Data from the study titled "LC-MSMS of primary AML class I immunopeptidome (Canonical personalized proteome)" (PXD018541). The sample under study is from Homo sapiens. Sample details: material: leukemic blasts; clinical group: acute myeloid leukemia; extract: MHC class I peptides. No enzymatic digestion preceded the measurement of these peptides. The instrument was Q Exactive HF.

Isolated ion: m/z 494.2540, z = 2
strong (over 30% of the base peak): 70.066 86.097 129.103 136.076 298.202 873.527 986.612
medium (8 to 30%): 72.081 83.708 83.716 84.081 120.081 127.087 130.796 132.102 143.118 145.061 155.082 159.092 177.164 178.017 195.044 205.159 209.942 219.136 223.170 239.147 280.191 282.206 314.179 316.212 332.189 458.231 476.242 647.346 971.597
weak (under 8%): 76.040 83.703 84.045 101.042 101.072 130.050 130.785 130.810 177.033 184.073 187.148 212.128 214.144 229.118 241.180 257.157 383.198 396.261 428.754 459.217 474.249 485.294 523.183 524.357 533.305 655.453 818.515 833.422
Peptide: GPWNTGRSL
ID confidence: 98%
Modifications: none; Theoretical neutral mass: 986.4934 Da; Precursor error: +0.1 ppm; Intensity explained: 19%; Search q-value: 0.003; From protein: Mitotic checkpoint serine/threonine-protein kinase BUB1 beta (BUB1B, O60566); Taxon: Homo sapiens; Order taken from the database: G1-P2, T5-R7
Peak identities: y1 at 132.102; y2 at 219.136; y5 at 533.305; y6 at 647.346; y7 at 833.422; b2 at 155.082; a2 at 127.087; immonium P at 70.066; immonium L/I at 86.097; immonium W at 159.092